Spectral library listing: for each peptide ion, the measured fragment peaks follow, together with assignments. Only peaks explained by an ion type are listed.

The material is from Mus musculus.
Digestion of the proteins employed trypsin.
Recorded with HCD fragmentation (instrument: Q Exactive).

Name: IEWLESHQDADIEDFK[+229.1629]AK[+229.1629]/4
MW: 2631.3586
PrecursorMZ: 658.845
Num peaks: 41
102.0552 220 immonium E
110.0714 759 immonium H
120.0808 152 immonium F
159.0914 981 immonium W
197.1031 99 internal SH-CO
215.1387 999 a2
225.0978 325 internal SH
230.1698 588 whole tag
243.1335 519 b2
266.1242 100 internal HQ
272.1751 298 internal WL-CO
288.1336 93 internal EW-CO
298.1180 82 internal EW-H2O
300.1699 103 internal WL
316.1288 110 internal EW
336.1295 122 internal ESH-H2O
353.1563 104 internal SHQ
354.1405 70 internal ESH
376.2750 339 y1
381.1514 59 internal HQD
402.7881 119 y3++
429.2129 121 b3
447.3120 234 y2
468.1826 60 internal SHQD
476.3224 858 y4++
533.8358 329 y5++
598.3568 346 y6++
625.6708 131 y12+++
654.8986 410 y7++
712.4122 203 y8++
735.3900 59 y15+++
747.9303 349 y9++
805.4440 413 y10++
860.4669 128 y11-H2O++
860.9601 260 y11-NH3++
869.4731 387 y11++
938.0032 90 y12++
951.6346 81 y4
981.5198 97 y13++
1066.6638 78 y5
1195.7104 62 y6
Match confidence: very high